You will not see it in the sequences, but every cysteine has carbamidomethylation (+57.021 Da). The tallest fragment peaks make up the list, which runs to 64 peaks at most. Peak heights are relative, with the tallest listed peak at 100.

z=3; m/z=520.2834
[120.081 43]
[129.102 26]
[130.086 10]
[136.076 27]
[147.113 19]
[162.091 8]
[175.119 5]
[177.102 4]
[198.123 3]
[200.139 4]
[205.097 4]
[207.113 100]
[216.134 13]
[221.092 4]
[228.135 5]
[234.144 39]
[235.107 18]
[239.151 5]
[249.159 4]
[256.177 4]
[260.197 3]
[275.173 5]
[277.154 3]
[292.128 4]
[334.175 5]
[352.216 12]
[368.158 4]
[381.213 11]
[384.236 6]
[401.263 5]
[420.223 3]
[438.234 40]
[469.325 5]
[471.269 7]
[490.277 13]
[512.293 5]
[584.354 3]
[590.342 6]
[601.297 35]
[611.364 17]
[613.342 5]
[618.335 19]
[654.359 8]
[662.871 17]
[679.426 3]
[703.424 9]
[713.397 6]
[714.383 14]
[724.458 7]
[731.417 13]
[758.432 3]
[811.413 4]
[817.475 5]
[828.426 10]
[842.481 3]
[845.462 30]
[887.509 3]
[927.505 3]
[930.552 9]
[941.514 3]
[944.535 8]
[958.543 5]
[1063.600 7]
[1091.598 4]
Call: SFVRQLNLYGFSK
Estimated probability: 99%
Also possible: none found
PTMs: none; Monoisotopic mass: 1557.8304 Da; Measured neutral mass: 1557.828 Da; Order not shown by the fragments: S1-F2
Explained peaks: {"207.113": "a2", "120.081": "immonium F", "438.234": "y4", "234.144": "y2", "601.297": "y5", "845.462": "b7", "136.076": "immonium Y", "129.102": "y1-H2O", "147.113": "y1", "618.335": "b5", "235.107": "b2", "662.871": "y11^2", "714.383": "y6", "490.277": "b4", "216.134": "y2-H2O", "731.417": "b6", "381.213": "y3", "828.426": "y7", "130.086": "y1-NH3", "930.552": "a8", "703.424": "a6", "471.269": "b8-NH3^2", "384.236": "VRQ internal", "590.342": "a5", "512.293": "RQLN internal", "334.175": "b3", "958.543": "b8", "613.342": "y10^2", "228.135": "LN internal", "256.177": "VR internal", "221.092": "YG internal", "177.102": "GF-CO internal", "200.139": "LN-CO internal", "205.097": "GF internal", "292.128": "GFS internal", "249.159": "LY-CO internal", "368.158": "YGF internal", "420.223": "y4-H2O", "941.514": "y8", "277.154": "LY internal"}

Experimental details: Recorded for this sample: run type: standard. The fragmentation method was HCD. The peptides are synthetic standards.